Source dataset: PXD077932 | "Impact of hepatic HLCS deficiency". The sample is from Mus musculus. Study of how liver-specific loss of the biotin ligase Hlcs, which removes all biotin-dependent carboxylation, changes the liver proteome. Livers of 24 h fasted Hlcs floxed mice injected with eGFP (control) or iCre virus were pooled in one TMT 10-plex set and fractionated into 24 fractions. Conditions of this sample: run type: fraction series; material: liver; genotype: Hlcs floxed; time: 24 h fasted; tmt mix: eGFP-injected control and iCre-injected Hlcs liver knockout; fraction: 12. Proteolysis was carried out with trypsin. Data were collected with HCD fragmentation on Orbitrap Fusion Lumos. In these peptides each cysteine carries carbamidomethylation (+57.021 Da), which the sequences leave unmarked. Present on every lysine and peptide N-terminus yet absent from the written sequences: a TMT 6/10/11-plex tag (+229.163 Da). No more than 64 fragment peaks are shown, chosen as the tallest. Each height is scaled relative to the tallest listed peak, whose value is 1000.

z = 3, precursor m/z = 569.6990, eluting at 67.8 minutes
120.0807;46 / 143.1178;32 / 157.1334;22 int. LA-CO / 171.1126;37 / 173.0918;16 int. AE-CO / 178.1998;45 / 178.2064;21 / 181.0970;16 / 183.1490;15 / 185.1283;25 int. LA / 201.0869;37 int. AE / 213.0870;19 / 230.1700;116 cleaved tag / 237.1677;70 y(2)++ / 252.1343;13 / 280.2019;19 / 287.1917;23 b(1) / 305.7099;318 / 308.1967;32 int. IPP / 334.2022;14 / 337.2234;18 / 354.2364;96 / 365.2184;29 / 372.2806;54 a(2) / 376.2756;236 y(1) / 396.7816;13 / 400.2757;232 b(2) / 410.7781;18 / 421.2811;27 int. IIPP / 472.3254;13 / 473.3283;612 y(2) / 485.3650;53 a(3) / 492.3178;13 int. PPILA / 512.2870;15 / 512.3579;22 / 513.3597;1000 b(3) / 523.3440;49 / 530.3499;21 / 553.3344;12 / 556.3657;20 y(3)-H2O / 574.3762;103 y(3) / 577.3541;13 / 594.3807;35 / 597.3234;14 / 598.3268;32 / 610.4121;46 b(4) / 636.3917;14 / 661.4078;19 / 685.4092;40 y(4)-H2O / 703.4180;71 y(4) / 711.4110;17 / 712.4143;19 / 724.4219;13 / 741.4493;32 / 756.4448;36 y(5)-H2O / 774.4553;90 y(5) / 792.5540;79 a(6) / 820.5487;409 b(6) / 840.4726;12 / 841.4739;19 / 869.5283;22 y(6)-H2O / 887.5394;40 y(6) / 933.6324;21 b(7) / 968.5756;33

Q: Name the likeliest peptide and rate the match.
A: GIIPPILAETPK - confident, 99%

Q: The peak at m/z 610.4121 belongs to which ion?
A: The ion b(4) accounts for m/z 610.4121: the first 4 residues (GIIP), charge 1+.

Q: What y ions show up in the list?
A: y1, y2, y3, y4, y5 and y6.